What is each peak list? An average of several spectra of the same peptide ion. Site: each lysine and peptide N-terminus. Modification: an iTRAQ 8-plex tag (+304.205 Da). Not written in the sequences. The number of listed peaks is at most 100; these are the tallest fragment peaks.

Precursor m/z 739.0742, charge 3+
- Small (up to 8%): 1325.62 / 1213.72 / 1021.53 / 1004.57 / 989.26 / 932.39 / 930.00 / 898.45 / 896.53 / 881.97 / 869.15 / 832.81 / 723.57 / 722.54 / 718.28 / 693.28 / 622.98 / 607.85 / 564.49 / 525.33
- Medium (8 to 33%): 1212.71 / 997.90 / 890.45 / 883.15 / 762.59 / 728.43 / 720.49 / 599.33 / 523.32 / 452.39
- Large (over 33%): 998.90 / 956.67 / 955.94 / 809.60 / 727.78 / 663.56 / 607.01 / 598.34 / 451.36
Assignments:
y1: 451.36
y2: 598.34
y4: 890.45
b2: 523.32
b5: 896.53
b8: 1212.71
b8^2: 607.01
b9: 1325.62
b9^2: 663.56
b10^2: 727.78
b11^2: 809.60
b12^2: 883.15
y1+i: 452.39
y2+i: 599.33
b8+i: 1213.72
First choice: AFPLYMNALEYFK [99%]
PTMs: only the fixed ones
Chemical formula: C93[13C]14H159N21[15N]2O25S
Theoretical neutral mass: 2214.2009 Da
Intensity explained: 63%
Cleavages seen: 7 of 12
From protein: Protein SUPPRESSOR OF K(+) TRANSPORT GROWTH DEFECT 1 (SKD1, Q9ZNT0)
Location: 28-40
Protein's organism: Arabidopsis thaliana

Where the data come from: Organism: Arabidopsis thaliana. Fragmentation technique: CID. Fragment masses are of low resolution, good to about 0.5 m/z.